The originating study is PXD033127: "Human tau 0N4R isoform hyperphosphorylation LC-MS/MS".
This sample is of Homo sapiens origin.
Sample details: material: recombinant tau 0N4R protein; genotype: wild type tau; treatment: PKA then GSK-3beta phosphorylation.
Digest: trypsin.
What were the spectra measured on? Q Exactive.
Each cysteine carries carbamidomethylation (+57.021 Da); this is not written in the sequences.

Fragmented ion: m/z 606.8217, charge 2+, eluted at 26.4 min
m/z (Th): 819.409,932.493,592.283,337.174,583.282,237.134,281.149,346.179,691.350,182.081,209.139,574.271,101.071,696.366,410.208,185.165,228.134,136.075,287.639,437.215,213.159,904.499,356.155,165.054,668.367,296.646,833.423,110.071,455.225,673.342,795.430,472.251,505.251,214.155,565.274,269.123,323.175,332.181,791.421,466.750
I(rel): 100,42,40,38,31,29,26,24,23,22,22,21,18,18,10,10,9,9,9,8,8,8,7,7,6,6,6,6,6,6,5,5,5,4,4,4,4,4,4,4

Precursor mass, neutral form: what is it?
Neutral mass: 1211.629 Da; formula: (m/z − 1.00728) × 2.

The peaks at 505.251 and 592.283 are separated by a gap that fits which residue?
Observed difference: 87.032. Matching residue: serine (S). Residue mass: 87.032.

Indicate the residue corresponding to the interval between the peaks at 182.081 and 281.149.
A gap of 99.068 fits valine (V), residue mass 99.068.

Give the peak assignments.
y1 = 182.081; y2 = 281.149; b2 = 237.134; b6 = 505.251; b7 = 592.283; b7^2+ = 296.646; b8 = 691.350; b8^2+ = 346.179; b9 = 819.409; b9^2+ = 410.208; b10 = 932.493; b10^2+ = 466.750; b7-H2O = 574.271; b7-H2O^2+ = 287.639; b8-H2O = 673.342; b8-H2O^2+ = 337.174; a2 = 209.139; a10 = 904.499; internal IV-CO = 185.165; internal IV = 213.159; internal VQ = 228.134; internal PGGG = 269.123; internal PGGGS = 356.155; internal PGGGSV = 455.225; Q immonium = 101.071; H immonium = 110.071; Y immonium = 136.075

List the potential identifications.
{"HVPGGGSVQIVY": "99%"}

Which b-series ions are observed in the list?
b2, b6, b7, b8, b9 and b10.